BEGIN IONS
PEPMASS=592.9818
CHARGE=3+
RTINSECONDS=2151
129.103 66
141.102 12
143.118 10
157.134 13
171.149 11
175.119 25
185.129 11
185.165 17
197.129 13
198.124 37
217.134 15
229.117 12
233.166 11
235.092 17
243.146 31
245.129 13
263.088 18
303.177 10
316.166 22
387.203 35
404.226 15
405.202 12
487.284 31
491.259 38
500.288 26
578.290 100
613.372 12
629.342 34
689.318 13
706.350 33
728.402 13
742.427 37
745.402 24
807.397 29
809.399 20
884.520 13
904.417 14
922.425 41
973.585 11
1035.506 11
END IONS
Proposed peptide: [+57.0215]-GKPFAALLDTQSSTAGR
Match confidence: 60%
Alternatives: GK[+57.0215]PFAALLDTQSSTAGR (confidence 10%)
Same sequence; the site is what is uncertain.
Neutral mass: 1775.924 Da
Labelled peaks under the best match:
175.119 y1
303.177 y3
404.226 y4
491.259 y5
578.290 y6
706.350 y7
807.397 y8
922.425 y9
1035.506 y10
243.146 b2
629.342 b6
742.427 b7
387.203 y4-NH3
689.318 y7-NH3
904.417 y9-H2O
157.134 AL-CO internal
185.129 AL internal
217.134 PF-CO internal
229.117 LD internal
245.129 PF internal
316.166 PFA internal
500.288 PFAAL internal
613.372 PFAALL internal

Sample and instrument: Sample: Burkholderia sp. H5.7(2011). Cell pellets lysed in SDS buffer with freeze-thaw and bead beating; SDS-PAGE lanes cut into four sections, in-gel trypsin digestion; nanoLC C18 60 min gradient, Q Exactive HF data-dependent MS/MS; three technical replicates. Sample details: strain: SRS-46; genome: SAMN08567954; material: cells; treatment: untreated (no uranium); dose: 0 µM uranium; time: 1 day; medium: 4 M medium with 0.04% yeast extract. The proteins were cleaved with trypsin.